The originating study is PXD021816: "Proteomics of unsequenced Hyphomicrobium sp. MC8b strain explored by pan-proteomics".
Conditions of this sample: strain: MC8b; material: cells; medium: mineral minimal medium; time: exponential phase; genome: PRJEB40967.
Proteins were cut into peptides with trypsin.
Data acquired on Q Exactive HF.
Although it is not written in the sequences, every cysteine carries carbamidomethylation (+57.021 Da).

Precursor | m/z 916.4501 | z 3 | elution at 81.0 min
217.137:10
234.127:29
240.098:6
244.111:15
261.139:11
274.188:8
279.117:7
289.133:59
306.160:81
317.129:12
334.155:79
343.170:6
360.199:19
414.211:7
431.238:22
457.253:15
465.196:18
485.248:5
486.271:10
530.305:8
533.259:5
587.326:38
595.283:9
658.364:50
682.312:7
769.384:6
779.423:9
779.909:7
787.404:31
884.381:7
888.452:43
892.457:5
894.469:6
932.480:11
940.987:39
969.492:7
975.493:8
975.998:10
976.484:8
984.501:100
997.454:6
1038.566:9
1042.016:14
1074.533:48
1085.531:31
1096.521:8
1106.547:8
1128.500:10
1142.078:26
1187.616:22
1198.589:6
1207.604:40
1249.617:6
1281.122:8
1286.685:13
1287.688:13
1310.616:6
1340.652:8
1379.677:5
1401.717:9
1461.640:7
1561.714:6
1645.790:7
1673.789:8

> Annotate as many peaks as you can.
internal FM 279.117
a2 306.160
b2 334.155
y4-NH3 343.170
y4 360.199
y5-NH3 414.211
y5 431.238
b3 465.196
y6 530.305
y7 587.326
internal PPERD 595.283
y8 658.364
y9 787.404
y10 888.452
y17^2 892.457
y18-NH3^2 932.480
y18^2 940.987
y19-H2O^2 975.493
y19-NH3^2 975.998
y19^2 984.501
y20^2 1042.016
y11 1074.533
y21^2 1085.531
y22^2 1142.078
y12 1187.616
y23-H2O^2 1198.589
y23^2 1207.604
y24^2 1281.122
y13 1286.685
y13 iso1 1287.688
y14 1401.717
b12 1461.640
b14 1673.789

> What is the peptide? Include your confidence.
{"WFMLSDSPPERDVIWTEAGVAGAGR": 0.99}

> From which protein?
Leucine--tRNA ligase (leuS, A0A1I7NSD5, Hyphomicrobium facile), residues 658 to 682 (not unique: other genes encoding it, 1).